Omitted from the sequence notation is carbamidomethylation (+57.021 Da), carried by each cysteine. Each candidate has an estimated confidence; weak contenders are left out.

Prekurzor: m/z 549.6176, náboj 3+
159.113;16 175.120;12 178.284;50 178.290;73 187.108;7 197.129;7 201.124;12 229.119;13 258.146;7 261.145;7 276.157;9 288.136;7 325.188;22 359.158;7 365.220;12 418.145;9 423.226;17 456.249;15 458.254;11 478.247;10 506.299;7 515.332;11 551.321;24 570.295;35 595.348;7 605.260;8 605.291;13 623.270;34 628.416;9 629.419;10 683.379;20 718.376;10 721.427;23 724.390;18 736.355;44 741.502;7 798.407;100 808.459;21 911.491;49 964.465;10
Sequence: YTTEQILDLFFEK 99%
PTMs: none
Formula: C78H115N15O24
Matched intensity: 49%
Bonds covered: 7 of 12
Protein match: DNA-directed RNA polymerase subunit beta (rpoB, P0A8V4)
Peptide ends: one end was not made by the enzyme
Assigned peaks:
m/z 201.124: int. LD-CO
m/z 229.119: int. LD
m/z 258.146: y(2)-H2O
m/z 276.157: y(2)
m/z 359.158: int. TEQ
m/z 423.226: y(3)
m/z 456.249: y(7)++
m/z 570.295: y(4)
m/z 605.260: b(5)-H2O
m/z 623.270: b(5)
m/z 683.379: y(5)
m/z 736.355: b(6)
m/z 798.407: y(6)
m/z 911.491: y(7)
m/z 964.465: b(8)

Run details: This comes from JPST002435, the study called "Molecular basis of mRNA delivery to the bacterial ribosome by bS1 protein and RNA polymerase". The material is from Escherichia coli. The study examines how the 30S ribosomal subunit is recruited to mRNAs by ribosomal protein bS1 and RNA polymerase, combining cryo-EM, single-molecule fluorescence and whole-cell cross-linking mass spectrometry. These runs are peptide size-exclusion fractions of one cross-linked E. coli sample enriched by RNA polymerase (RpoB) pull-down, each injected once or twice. Experimental condition: fraction: peptide SEC fraction 10. Enzyme used for proteolysis: trypsin. Acquisition details: instrument Orbitrap Fusion Lumos, fragmentation HCD.